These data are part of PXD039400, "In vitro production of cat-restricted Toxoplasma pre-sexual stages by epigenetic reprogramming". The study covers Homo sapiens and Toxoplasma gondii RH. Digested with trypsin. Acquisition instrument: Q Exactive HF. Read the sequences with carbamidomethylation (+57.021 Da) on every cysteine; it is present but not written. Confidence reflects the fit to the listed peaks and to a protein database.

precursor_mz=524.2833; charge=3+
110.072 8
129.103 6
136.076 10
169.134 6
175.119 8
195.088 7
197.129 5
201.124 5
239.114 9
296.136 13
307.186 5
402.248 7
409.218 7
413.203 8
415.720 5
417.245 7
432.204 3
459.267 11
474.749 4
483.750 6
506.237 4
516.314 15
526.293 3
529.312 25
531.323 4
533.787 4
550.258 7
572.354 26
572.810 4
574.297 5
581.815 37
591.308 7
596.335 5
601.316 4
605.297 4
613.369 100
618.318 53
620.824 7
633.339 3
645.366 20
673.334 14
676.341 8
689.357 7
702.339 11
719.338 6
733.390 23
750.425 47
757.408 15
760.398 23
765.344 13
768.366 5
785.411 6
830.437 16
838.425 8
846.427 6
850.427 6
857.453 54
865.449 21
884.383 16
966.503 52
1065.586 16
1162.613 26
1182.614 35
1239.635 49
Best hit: THGIPVTDHPVIER (confidence 0.99)
Elemental formula: C69H111N21O21
Calculated monoisotopic mass: 1569.8263 Da
Error: +1.1 ppm
Matched intensity: 47%
Protein: Sas10 C-terminal domain-containing protein (BN1205_101930, A0A125YFQ7)
Neutral mass: 1569.828 Da
Peaks accounted for: 110.072 [H immonium]; 169.134 [internal-PV-CO]; 175.119 [y1]; 195.088 [internal-HG]; 197.129 [internal-PV]; 201.124 [internal-VT]; 239.114 [b2]; 296.136 [b3]; 307.186 [y5 2+]; 409.218 [b4]; 413.203 [internal-PVTD]; 417.245 [y3]; 474.749 [y8-H2O 2+]; 483.750 [y8 2+]; 516.314 [y4]; 550.258 [internal-PVTDH]; 572.810 [y10-H2O 2+]; 581.815 [y10 2+]; 596.335 [y5-NH3]; 613.369 [y5]; 733.390 [y6-NH3]; 750.425 [y6]; 865.449 [y7]; 966.503 [y8]; 1065.586 [y9]; 1162.613 [y10]